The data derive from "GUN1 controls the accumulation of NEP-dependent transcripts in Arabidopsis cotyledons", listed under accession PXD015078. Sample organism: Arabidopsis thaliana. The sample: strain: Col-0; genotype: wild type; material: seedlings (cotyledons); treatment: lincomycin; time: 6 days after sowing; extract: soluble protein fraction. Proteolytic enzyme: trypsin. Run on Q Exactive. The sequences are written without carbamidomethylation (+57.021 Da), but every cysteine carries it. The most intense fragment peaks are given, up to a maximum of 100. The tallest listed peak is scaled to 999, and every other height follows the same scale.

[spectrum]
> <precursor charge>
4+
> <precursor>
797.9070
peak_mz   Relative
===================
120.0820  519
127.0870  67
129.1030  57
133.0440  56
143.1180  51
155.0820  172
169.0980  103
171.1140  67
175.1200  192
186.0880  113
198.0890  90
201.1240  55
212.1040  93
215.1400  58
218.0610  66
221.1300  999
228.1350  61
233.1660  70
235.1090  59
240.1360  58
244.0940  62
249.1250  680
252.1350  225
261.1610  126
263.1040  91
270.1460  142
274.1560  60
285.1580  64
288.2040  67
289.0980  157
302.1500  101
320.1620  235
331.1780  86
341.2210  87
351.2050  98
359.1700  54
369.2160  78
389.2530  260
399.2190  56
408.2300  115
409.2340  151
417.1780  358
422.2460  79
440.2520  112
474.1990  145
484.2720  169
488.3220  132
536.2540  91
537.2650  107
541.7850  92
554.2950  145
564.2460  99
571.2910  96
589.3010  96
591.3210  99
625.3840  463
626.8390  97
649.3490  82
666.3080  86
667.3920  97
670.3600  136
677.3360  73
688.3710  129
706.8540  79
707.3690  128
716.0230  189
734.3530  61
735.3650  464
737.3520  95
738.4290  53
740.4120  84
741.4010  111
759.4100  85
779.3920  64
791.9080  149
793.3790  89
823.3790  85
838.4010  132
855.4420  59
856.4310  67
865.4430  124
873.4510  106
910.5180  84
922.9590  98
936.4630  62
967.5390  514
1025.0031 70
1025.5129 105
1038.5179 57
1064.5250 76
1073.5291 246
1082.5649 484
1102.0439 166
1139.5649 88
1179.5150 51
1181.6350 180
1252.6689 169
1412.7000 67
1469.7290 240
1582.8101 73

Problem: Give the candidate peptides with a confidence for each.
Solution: TFAPATVANLGPGFDFLGCAVDGLGDHVTLR
Reliability: high

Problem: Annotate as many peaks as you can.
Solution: 120.0820: immonium F, 127.0870: int(GP-CO), 133.0440: immonium C(cam), 143.1180: int(VA-CO), 155.0820: int(GP), 169.0980: int(AP), 171.1140: int(VA), 175.1200: y1, 186.0880: int(AN), 201.1240: int(TV), 212.1040: int(GPG), 215.1400: int(TL), 218.0610: int(GC), 221.1300: a2, 228.1350: int(NL), 233.1660: int(FL-CO), 235.1090: int(FD-CO), 240.1360: int(APA), 249.1250: b2, 252.1350: int(PAT-H2O), 261.1610: int(FL), 263.1040: int(FD), 270.1460: int(PAT), 285.1580: int(VAN), 288.2040: y2, 289.0980: int(GCA), 302.1500: b3-H2O, 320.1620: b3, 369.2160: int(PATV), 389.2530: y3, 399.2190: y7²⁺, 417.1780: int(PGFD), 440.2520: int(PATVA), 484.2720: y9²⁺, 488.3220: y4, 541.7850: y10²⁺, 554.2950: int(PATVAN), 564.2460: int(PGFDF), 571.2910: b6-H2O, 589.3010: b6, 591.3210: y11²⁺, 625.3840: y5, 626.8390: y12²⁺, 670.3600: b7-H2O, 677.3360: int(PGFDFL), 688.3710: b7, 706.8540: y13²⁺, 716.0230: y20³⁺, 735.3650: y14²⁺, 740.4120: y6, 741.4010: b8-H2O, 759.4100: b8, 791.9080: y15²⁺, 855.4420: b9-H2O, 856.4310: b9-NH3, 865.4430: y16²⁺, 873.4510: b9, 910.5180: y8, 922.9590: y17²⁺, 967.5390: y9, 1025.0031: y19²⁺, 1025.5129: y19²⁺ 13C, 1064.5250: y20-H2O²⁺, 1073.5291: y20²⁺, 1082.5649: y10, 1102.0439: y21²⁺, 1181.6350: y11, 1252.6689: y12, 1412.7000: y13, 1469.7290: y14, 1582.8101: y15

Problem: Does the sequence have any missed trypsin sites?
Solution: Zero missed sites.

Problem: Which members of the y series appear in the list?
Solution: y1, y2, y3, y4, y5, y6, y7, y8, y9, y10, y11, y12, y13, y14, y15, y16, y17, y19, y20 and y21.